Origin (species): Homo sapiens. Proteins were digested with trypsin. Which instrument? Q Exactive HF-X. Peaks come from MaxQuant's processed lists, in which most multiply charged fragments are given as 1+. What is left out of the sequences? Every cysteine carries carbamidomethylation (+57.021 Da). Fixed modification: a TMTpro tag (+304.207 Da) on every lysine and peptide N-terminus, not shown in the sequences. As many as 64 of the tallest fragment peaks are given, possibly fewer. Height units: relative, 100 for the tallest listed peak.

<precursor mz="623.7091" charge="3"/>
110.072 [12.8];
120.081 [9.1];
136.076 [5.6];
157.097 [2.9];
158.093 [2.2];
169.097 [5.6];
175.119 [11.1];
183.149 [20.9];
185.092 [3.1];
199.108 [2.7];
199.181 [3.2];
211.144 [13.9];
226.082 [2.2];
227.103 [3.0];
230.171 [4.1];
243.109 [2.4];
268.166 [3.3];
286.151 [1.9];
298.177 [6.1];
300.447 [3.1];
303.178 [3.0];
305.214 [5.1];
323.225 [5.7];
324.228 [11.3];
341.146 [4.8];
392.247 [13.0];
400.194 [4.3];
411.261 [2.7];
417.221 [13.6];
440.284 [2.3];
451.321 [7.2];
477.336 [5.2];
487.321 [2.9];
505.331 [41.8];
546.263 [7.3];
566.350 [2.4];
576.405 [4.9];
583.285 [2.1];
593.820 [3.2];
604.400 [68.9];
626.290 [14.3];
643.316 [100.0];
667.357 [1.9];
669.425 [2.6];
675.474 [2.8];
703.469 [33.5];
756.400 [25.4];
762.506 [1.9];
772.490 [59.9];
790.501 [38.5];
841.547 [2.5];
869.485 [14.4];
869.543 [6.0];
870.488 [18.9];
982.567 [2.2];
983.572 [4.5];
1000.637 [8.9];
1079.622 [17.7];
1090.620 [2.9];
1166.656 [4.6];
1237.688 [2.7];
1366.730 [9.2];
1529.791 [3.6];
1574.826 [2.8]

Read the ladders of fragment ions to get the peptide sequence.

Precursor m/z = 623.7091, charge = 3+, neutral mass = 1868.105 Da.

y-ion ladder, read starting at the C-terminus, from H2O plus a proton (19.018):
y1 175.119: +156.101 = R
y2 303.178: +128.059 = Q
y3 417.221: +114.043 = N
y4 546.263: +129.042 = E
y5 643.316: +97.053 = P
y6 756.400: +113.084 = L/I
y7 869.485: +113.085 = L/I
y8 982.567: +113.082 = L/I
y9 1079.622: +97.055 = P
y10 1166.656: +87.034 = S
From the last y ion to the intact peptide (MH+): 702.46 = an unresolved gap

b ladder (N-terminus first), start = proton (1.007):
b1 392.247: +391.240 = S with the terminal +304.21
b2 505.331: +113.084 = L/I
b3 604.400: +99.069 = V
b4 703.469: +99.069 = V
b5 790.501: +87.032 = S
b7 1000.637: +210.136 = a gap that fits L/I + P (order open)

The peptide matched here is SIVVSPILIPENQR; its mass is calculated as 1868.106 Da. Note that the steps do not separate L from I.

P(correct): 0.99
Fragment matches:
175.119,y1
303.178,y2
417.221,y3
546.263,y4
643.316,y5
756.400,y6
869.485,y7
982.567,y8
1079.622,y9
1166.656,y10
392.247,b1
505.331,b2
604.400,b3
703.469,b4
790.501,b5
1000.637,b7
158.093,y1-NH3
286.151,y2-NH3
400.194,y3-NH3
626.290,y5-NH3
487.321,b2-H2O
772.490,b5-H2O
869.543,b6-H2O
477.336,a2
576.405,a3
675.474,a4
762.506,a5
157.097,int(SP-CO)
183.149,int(PI-CO)
185.092,int(SP)
199.108,int(PE-CO)
211.144,int(PI)
227.103,int(PE)
243.109,int(NQ)
298.177,int(SPI)
324.228,int(PIL)
341.146,int(PEN)
411.261,int(SPIL)
305.214,intact tag